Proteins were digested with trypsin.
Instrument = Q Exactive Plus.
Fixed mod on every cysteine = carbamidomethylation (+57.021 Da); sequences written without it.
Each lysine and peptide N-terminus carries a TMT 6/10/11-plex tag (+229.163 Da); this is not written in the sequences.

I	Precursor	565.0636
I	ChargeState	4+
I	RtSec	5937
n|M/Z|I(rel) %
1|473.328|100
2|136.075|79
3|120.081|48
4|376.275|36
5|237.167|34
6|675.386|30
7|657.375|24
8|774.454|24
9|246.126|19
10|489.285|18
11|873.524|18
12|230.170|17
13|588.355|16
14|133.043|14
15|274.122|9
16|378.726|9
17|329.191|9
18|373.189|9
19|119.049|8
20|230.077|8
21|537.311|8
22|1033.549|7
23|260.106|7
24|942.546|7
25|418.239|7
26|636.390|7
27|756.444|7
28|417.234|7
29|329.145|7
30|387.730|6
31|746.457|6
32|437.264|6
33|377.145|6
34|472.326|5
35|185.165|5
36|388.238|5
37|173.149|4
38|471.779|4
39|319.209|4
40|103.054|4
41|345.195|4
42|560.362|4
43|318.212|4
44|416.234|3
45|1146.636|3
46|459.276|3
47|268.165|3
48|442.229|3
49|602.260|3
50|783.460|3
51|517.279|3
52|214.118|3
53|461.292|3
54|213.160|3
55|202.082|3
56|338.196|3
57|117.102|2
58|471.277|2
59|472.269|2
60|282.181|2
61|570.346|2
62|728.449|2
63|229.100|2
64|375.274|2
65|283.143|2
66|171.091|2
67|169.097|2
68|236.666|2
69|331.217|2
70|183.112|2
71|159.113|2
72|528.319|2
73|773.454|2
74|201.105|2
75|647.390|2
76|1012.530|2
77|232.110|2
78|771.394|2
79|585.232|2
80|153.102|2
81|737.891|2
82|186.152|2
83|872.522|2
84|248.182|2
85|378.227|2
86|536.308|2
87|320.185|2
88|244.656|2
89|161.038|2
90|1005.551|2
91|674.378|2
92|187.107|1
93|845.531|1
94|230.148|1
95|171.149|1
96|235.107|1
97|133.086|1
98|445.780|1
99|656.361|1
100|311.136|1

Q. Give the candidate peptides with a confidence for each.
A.
1) TGTVSVVCLVNDFYPK (confidence 99%)

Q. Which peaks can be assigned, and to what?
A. y2 at 473.33, Y immonium at 136.08, F immonium at 120.08, y1 at 376.28, y2^2 at 237.17, b5 at 675.39, b5-H2O at 657.38, b6 at 774.45, internal CL-CO at 246.13, b3 at 489.29, b7 at 873.52, intact tag at 230.17, b4 at 588.36, C(cam) immonium at 133.04, internal CL at 274.12, internal VCL at 373.19, internal ND at 230.08, b8 at 1033.55, internal VC at 260.11, y3 at 636.39, b6-H2O at 756.44, internal VND at 329.15, a6 at 746.46, internal NDF at 377.15, internal LV-CO at 185.17, b2 at 388.24, a4 at 560.36, b9 at 1146.64, internal LVND at 442.23, y4 at 783.46, internal VN at 214.12, a3 at 461.29, internal LV at 213.16, internal ND-CO at 202.08, b3-H2O at 471.28, b4-H2O at 570.35, internal FY-CO at 283.14, internal VS-H2O at 169.10, b1 at 331.22, internal VS-CO at 159.11, a5 at 647.39, y6 at 1012.53, internal VC-CO at 232.11, a8 at 1005.55, internal VS at 187.11, a7 at 845.53, internal FY at 311.14

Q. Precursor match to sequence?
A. Calc. m/z 565.0630, error +1.0 ppm.

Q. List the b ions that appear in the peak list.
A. b1, b2, b3, b4, b5, b6, b7, b8 and b9.